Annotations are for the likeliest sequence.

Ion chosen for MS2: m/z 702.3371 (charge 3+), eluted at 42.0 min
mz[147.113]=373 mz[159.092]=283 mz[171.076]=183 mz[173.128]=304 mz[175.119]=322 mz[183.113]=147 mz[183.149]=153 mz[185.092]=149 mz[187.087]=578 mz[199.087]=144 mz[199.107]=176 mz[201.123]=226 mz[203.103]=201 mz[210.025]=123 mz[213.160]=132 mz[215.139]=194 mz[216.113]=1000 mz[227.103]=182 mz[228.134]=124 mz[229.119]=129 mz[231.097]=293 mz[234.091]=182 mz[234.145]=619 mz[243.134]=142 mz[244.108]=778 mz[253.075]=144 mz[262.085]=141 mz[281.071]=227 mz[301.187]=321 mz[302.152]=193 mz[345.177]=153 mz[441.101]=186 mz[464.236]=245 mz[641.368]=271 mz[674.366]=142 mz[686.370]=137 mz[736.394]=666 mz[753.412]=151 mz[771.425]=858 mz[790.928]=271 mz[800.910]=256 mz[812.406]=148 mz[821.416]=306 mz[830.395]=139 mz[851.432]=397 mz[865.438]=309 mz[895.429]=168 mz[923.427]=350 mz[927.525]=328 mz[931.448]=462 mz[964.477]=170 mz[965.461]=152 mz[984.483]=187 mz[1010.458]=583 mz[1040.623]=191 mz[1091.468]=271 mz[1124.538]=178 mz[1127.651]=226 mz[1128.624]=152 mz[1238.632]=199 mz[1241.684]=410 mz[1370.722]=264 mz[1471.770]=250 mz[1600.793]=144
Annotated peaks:
y1	147.113
y2	234.145
y4	464.236
y6	674.366
y7	771.425
y8	927.525
y9	1040.623
y10	1127.651
y11	1241.684
y12	1370.722
y13	1471.770
y13^2	736.394
y14	1600.793
y14^2	800.910
y15^2	851.432
y16^2	931.448
b2	244.108
y3-H2O	345.177
y7-H2O	753.412
a2	216.113
internal SI-CO	173.128
internal SI-H2O	183.113
internal SI	201.123
internal TE-CO	203.103
internal LT	215.139
internal TE	231.097
internal C[Carbamidomethyl]T-CO	234.091
internal C[Carbamidomethyl]T	262.085
Imm-W	159.092
Possible sequences:
1. GWC[Carbamidomethyl]TETENSIRPPLTESK (99%)
Modified residues: carbamidomethylation on C3
Chemical formula: C89H141N25O32S
Precursor error: -0.0 ppm
Intensity explained: 57%
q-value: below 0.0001
From protein: Hexokinase 1 (HK1, A0AC11BGW9)

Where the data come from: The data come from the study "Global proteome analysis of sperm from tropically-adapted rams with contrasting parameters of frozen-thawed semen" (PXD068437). Sample organism: Ovis aries. Washed sperm lysed in urea buffer, acetone-precipitated, reduced with DTT, alkylated with iodoacetamide, trypsin digested, C18 desalted; nano-UHPLC C18 with 170 min gradient, Q Exactive Plus, positive-mode DDA top-20 HCD, technical duplicates. Sample details: strain: hair sheep. Digested with trypsin. The experiment used Q Exactive Plus as its mass spectrometer.